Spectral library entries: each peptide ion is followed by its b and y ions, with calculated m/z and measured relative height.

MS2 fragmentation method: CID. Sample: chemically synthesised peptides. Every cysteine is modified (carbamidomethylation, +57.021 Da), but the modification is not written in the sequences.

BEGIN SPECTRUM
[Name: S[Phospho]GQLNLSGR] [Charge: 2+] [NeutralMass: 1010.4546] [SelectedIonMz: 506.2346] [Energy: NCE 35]
Product m/z|RA (%)|Ion
175.12|7|y1+
225.03|3|b2+
232.14|39|y2+
273.65|2|y5++
319.17|94|y3+
353.09|80|b3+
394.22|11|y7++
422.74|12|y8++
432.26|82|y4+
466.17|38|b4+
546.30|85|y5+
580.21|38|b5+
659.38|100|y6+
693.30|45|b6+
780.33|13|b7+
837.35|3|b8+
END SPECTRUM

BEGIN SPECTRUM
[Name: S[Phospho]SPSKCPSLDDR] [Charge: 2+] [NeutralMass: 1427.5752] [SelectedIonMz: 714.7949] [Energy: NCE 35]
Product m/z|RA (%)|Ion
255.04|1|b2+
290.15|72|y2+
405.17|7|y3+
439.12|2|b4+
495.74|11|y8++
518.26|4|y4+
567.22|8|b5+
570.23|3|b10++
587.78|100|y10++
605.29|2|y5+
627.74|2|b11++
631.30|61|y11++
702.34|54|y6+
727.25|3|b6+
824.30|2|b7+
862.37|64|y7+
911.33|2|b8+
990.47|9|y8+
1024.42|6|b9+
1077.50|20|y9+
1139.44|29|b10+
1174.55|3|y10+
1254.47|10|b11+
END SPECTRUM

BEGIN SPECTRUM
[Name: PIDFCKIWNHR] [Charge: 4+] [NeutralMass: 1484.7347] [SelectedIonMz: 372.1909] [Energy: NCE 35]
Product m/z|RA (%)|Ion
156.59|8|y2++
175.12|12|y1+
211.14|9|b2+
213.61|1|y3++
242.47|3|y5+++
285.16|2|y6+++
306.65|9|y4++
312.18|16|y2+
326.17|41|b3+
338.51|4|y7+++
363.20|30|y5++
387.53|100|y8+++
426.22|63|y3+
427.24|38|y6++
437.73|7|b7++
463.57|40|y10+++
473.24|6|b4+
507.26|23|y7++
530.77|4|b8++
580.79|34|y8++
587.79|1|b9++
612.30|10|y4+
633.27|3|b5+
638.31|32|y9++
725.38|4|y5+
761.37|2|b6+
END SPECTRUM

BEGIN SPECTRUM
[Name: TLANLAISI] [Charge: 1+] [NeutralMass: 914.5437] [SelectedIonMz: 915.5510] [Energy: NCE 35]
Product m/z|RA (%)|Ion
513.30|10|b5+
516.34|4|y5+
584.34|32|b6+
630.38|4|y6+
697.42|100|b7+
701.42|7|y7+
784.46|54|b8+
END SPECTRUM

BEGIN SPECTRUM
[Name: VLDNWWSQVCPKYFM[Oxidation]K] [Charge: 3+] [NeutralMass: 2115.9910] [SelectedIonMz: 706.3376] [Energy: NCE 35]
Product m/z|RA (%)|Ion
213.16|2|b2+
328.19|2|b3+
415.22|2|y6++
442.23|1|b4+
495.23|7|y7++
544.77|4|y8++
608.80|5|y9++
628.31|6|b5+
652.31|26|y10++
745.35|59|y11++
814.39|2|b6+
829.43|2|y6+
838.39|18|y12++
895.41|18|y13++
952.93|100|y14++
989.46|1|y7+
1009.47|8|y15++
END SPECTRUM

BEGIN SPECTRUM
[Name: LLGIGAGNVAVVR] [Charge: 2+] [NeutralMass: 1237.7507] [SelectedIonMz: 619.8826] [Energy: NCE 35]
Product m/z|RA (%)|Ion
227.18|7|b2+
274.19|7|y2+
284.20|16|b3+
373.26|9|y3+
397.28|10|b4+
421.75|4|y9++
444.29|13|y4+
454.30|4|b5+
478.29|7|y10++
506.80|35|y11++
525.34|8|b6+
543.36|5|y5+
563.34|7|y12++
582.36|1|b7+
657.40|9|y6+
696.40|1|b8+
714.43|42|y7+
785.46|19|y8+
795.47|5|b9+
842.48|100|y9+
866.51|5|b10+
955.57|5|y10+
965.58|5|b11+
1012.59|22|y11+
1064.65|4|b12+
END SPECTRUM

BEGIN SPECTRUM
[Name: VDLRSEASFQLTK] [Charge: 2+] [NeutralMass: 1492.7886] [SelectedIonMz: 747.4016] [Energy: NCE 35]
Product m/z|RA (%)|Ion
567.28|2|b10++
640.35|100|y11++
674.35|1|b12++
700.36|1|b6+
794.44|2|y7+
1005.50|1|b9+
1010.52|1|y9+
1133.56|3|b10+
1246.64|2|b11+
1347.69|1|b12+
END SPECTRUM

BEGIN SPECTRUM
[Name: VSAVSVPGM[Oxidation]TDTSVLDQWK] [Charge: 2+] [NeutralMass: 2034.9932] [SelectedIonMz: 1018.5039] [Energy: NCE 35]
Product m/z|RA (%)|Ion
357.21|1|b4+
444.25|5|b5+
461.25|1|y3+
543.31|10|b6+
576.28|4|y4+
689.36|6|y5+
747.35|28|y13++
788.43|2|y6+
796.88|6|y14++
840.40|4|y15++
875.46|2|y7+
925.45|2|y17++
945.47|1|b10+
976.51|4|y8+
1091.54|2|y9+
1161.55|1|b12+
1192.58|5|y10+
1347.65|1|b14+
1396.64|2|y12+
1493.69|100|y13+
1575.76|1|b16+
1592.76|2|y14+
1679.79|5|y15+
END SPECTRUM

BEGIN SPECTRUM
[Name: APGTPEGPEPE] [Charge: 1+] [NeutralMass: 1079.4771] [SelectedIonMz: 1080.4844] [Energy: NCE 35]
Product m/z|RA (%)|Ion
471.21|2|y4+
528.23|11|y5+
553.26|11|b6+
610.28|2|b7+
754.33|100|y7+
836.38|40|b9+
855.37|6|y8+
912.39|14|y9+
933.43|1|b10+
1009.45|11|y10+
END SPECTRUM

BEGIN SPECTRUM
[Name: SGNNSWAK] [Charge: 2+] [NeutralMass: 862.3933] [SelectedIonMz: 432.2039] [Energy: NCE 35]
Product m/z|RA (%)|Ion
145.06|26|b2+
147.11|53|y1+
218.15|47|y2+
259.10|11|b3+
303.16|11|y5++
360.18|47|y6++
373.15|26|b4+
388.69|16|y7++
404.23|100|y3+
460.18|11|b5+
491.26|74|y4+
605.30|84|y5+
646.26|16|b6+
717.30|42|b7+
719.35|100|y6+
776.37|16|y7+
END SPECTRUM

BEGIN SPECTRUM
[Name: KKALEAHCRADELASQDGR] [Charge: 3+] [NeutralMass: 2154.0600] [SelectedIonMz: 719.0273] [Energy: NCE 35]
Product m/z|RA (%)|Ion
232.14|16|y2+
257.20|2|b2+
328.23|1|b3+
441.32|2|b4+
547.80|3|b9++
562.26|5|y5+
570.36|5|b5+
583.32|2|b10++
609.30|4|y11++
633.30|11|y6+
641.40|31|b6+
689.31|12|y12++
705.35|7|b12++
746.38|7|y7+
757.84|8|y13++
761.89|4|b13++
778.46|3|b7+
793.36|16|y14++
797.41|9|b14++
840.93|3|b15++
857.88|27|y15++
875.42|17|y8+
904.96|3|b16++
914.42|38|y16++
938.49|1|b8+
949.94|100|y17++
962.47|78|b17++
990.45|5|y9+
1013.99|39|y18++
1061.49|2|y10+
END SPECTRUM

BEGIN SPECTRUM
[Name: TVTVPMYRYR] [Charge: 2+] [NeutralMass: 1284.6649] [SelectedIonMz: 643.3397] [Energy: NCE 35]
Product m/z|RA (%)|Ion
201.12|12|b2+
302.17|16|b3+
338.18|9|y2+
394.70|1|y5++
401.24|3|b4+
443.22|54|y6++
474.75|2|b8++
492.76|12|y7++
494.28|5|y3+
498.29|2|b5+
543.28|32|y8++
556.28|4|b9++
592.82|11|y9++
629.33|7|b6+
657.35|6|y4+
788.39|4|y5+
885.44|100|y6+
948.50|7|b8+
984.51|5|y7+
1085.56|14|y8+
1111.56|14|b9+
END SPECTRUM

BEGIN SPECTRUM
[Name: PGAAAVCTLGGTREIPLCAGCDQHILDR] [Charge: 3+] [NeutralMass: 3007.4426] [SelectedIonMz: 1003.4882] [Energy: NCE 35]
Product m/z|RA (%)|Ion
290.15|1|y2+
297.16|2|b4+
368.19|12|b5+
391.22|2|y6++
403.23|7|y3+
467.26|9|b6+
516.31|9|y4+
557.26|4|y9++
592.78|2|y10++
606.81|9|b13++
627.29|7|b7+
653.37|10|y5+
671.33|29|b14++
672.79|20|y11++
727.87|27|b15++
728.34|24|b8+
729.33|6|y12++
777.86|81|y13++
781.43|34|y6+
832.94|17|b17++
834.40|15|y14++
841.42|9|b9+
896.46|16|y7+
898.45|20|b10+
912.96|26|b18++
948.48|19|b19++
955.47|16|b11+
976.99|36|b20++
1027.50|5|y17++
1056.51|26|b12+
1057.00|12|b21++
1084.52|78|y19++
1113.51|25|y9+
1114.52|25|b22++
1141.06|14|y20++
1178.55|8|b23++
1184.55|26|y10+
1191.59|54|y21++
1212.62|6|b13+
1247.08|13|b24++
1271.60|100|y22++
1303.62|19|b25++
1321.14|49|y23++
1341.66|10|b14+
1344.58|28|y11+
1356.65|49|y24++
1360.16|9|b26++
1392.17|11|y25++
1417.67|38|b27++
1427.69|6|y26++
1454.74|39|b15+
1456.20|18|y27++
1457.66|11|y12+
1554.72|33|y13+
1664.88|4|b17+
1667.80|2|y14+
1824.91|2|b18+
END SPECTRUM

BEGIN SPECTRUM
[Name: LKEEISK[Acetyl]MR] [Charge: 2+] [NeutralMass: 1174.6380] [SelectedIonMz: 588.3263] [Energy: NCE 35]
Product m/z|RA (%)|Ion
175.12|1|y1+
242.19|16|b2+
250.64|1|b4++
306.16|5|y2+
371.23|12|b3+
435.75|2|b7++
476.26|7|y3+
500.27|9|b4+
501.27|3|b8++
531.78|30|y8++
563.30|34|y4+
613.36|11|b5+
676.38|20|y5+
700.39|3|b6+
805.42|28|y6+
870.49|4|b7+
934.47|100|y7+
1001.53|5|b8+
END SPECTRUM